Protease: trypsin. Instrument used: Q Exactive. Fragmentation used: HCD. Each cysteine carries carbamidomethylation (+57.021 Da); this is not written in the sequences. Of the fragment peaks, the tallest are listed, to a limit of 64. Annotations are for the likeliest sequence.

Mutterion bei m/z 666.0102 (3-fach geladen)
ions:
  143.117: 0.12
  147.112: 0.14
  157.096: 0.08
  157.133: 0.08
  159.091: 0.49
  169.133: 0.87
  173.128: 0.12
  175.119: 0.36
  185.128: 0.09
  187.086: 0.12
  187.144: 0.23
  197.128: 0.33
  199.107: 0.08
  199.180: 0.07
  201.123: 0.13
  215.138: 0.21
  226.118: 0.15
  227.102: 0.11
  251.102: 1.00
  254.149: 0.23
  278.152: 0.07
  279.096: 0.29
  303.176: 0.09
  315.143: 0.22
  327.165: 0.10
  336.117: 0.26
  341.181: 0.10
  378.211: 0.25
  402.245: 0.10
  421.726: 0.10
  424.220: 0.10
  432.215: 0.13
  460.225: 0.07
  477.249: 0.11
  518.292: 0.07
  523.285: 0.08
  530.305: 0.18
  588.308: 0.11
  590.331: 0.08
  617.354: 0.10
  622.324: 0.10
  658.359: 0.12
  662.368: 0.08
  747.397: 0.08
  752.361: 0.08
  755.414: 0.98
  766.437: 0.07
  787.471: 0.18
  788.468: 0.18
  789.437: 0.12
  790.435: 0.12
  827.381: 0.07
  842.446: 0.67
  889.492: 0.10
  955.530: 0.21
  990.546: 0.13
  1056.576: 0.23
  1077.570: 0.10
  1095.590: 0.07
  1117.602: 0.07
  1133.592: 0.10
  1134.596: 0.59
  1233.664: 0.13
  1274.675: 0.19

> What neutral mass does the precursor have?
Evaluating 3 × (m/z − 1.00728) gives 1995.009 Da.

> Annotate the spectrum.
{"175.12": "y(1) +R", "303.18": "y(2) +Q", "402.25": "y(3) +V", "530.31": "y(4) +Q", "658.36": "y(5) +Q", "755.41": "y(6) +P", "378.21": "y(6)(2+)", "842.45": "y(7) +S", "421.73": "y(7)(2+)", "955.53": "y(8) +I", "1056.58": "y(9) +T", "279.10": "b(2) +DY", "336.12": "b(3) +G", "251.10": "a(2)"}

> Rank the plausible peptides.
DYGFSVTGITISPQQVQR
ID confidence: 99%

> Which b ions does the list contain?
b2 and b3.